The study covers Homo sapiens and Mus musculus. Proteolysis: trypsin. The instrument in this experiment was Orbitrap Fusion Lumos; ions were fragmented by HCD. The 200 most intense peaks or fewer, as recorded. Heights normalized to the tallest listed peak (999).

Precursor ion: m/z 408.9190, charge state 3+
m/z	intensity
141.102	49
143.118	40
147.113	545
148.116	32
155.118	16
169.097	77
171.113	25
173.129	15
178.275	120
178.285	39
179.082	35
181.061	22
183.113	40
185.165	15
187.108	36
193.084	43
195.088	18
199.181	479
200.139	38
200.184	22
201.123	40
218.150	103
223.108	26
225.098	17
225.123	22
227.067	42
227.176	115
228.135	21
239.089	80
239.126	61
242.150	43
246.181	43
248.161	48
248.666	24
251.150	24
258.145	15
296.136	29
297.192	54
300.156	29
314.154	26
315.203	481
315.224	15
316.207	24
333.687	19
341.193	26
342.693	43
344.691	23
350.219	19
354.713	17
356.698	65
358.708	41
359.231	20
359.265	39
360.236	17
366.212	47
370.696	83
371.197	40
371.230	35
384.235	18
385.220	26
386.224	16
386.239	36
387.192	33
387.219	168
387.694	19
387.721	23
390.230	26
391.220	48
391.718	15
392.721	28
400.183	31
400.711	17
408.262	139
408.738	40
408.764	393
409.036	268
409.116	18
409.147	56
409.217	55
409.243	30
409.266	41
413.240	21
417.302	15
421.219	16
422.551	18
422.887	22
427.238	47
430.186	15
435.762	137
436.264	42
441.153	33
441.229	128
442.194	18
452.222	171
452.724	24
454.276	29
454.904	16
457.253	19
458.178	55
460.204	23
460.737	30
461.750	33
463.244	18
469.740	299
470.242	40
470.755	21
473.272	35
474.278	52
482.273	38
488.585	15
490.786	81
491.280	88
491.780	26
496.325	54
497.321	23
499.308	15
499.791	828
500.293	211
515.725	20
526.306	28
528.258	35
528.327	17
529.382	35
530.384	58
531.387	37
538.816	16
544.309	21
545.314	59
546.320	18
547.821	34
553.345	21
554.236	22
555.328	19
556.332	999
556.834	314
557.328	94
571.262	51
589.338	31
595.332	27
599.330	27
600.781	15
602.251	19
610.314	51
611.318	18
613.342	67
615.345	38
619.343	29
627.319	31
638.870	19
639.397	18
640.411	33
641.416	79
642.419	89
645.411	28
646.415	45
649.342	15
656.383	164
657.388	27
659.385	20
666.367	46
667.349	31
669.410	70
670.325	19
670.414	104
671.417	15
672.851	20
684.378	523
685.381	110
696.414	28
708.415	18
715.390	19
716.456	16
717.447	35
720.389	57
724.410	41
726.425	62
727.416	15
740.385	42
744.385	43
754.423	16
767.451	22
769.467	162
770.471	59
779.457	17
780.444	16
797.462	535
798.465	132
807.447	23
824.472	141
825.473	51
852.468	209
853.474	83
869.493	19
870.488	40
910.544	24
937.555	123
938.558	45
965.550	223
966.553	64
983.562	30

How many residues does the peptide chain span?
Peptide length = 12 residues.

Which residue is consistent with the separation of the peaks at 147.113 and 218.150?
Between the peaks lies a gap of 71.037, matching alanine (A), for which the residue mass is 71.037.

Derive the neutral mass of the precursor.
1223.735 Da, the result of (m/z minus 1.00728) times 3.

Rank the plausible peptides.
ILQVRAASAPAK (prob. 99%)

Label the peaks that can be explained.
141.102 internal AP-CO
147.113 y_1
148.116 y_1 isotope
169.097 internal AP
199.181 a_2
200.139 y_2-H2O
200.184 a_2 isotope
201.123 y_2-NH3
218.150 y_2
227.176 b_2
228.135 y_5-H2O++
242.150 internal LQ
297.192 b_5-NH3++
315.203 y_3
316.207 y_3 isotope
384.235 internal QVR
386.239 y_4
435.762 y_9++
436.264 y_9++ isotope
473.272 y_5
490.786 y_10-H2O++
491.280 y_10-NH3++
491.780 y_10-NH3++ isotope
497.321 internal LQVR
499.791 y_10++
500.293 y_10++ isotope
544.309 y_6
547.821 y_11-NH3++
556.332 y_11++
556.834 y_11++ isotope
615.345 y_7
754.423 y_8-NH3
910.544 b_9

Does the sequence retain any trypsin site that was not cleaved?
Missed cleavage count: 1; located after R5.